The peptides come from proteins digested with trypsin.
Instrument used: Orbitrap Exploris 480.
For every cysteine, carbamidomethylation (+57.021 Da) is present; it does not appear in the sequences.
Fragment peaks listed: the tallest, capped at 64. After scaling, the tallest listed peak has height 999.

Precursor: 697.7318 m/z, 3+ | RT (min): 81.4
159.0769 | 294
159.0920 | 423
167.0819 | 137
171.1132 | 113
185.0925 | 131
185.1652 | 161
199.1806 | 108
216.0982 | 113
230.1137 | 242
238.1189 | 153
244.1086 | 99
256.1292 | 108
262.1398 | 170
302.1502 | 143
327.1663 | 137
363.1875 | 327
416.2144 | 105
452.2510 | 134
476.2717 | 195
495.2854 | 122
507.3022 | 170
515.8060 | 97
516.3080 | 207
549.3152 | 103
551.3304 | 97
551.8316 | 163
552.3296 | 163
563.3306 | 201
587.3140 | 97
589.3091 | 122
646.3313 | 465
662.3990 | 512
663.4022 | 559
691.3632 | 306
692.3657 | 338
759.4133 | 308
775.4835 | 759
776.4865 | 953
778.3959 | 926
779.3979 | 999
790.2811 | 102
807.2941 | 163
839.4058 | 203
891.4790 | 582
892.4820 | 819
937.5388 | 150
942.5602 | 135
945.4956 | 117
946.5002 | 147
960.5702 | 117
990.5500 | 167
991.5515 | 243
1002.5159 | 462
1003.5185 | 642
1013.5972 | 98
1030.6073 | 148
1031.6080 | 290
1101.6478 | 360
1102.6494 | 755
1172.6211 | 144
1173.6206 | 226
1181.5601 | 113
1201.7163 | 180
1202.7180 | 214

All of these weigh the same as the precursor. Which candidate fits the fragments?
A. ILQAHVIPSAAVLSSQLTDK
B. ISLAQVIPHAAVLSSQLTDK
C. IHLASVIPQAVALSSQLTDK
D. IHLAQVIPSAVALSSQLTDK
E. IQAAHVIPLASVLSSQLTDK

Answer: A
Tally of matched b and y ions: 14 for A, 11 for B, 8 for C, 11 for D and 9 for E.

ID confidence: confident
Fragment ions: y7 778.3959 | b7 775.4835 | y8 891.4790 | b6 662.3990 | b11 1101.6478 | y3 363.1875 | y6 691.3632 | b5 563.3306 | y4 476.2717 | y2 262.1398 | y9 990.5500 | int. PSA-H2O 238.1189 | b10 1030.6073 | int. PSAA 327.1663 | int. PSA 256.1292 | a2 199.1806 | int. LSSQ 416.2144 | b10++ 515.8060 | b11++ 551.3304
Likely also present: TGAM[Oxidation]NSGDGIAVGWLGHASFK (3+, m/z 698.00): b2 159.0769 | b3 230.1137 | y4 452.2510 | y5 589.3091 | y6 646.3313 | y7 759.4133 | b9 807.2941 | y8 945.4956 | y9 1002.5159 | y11 1172.6211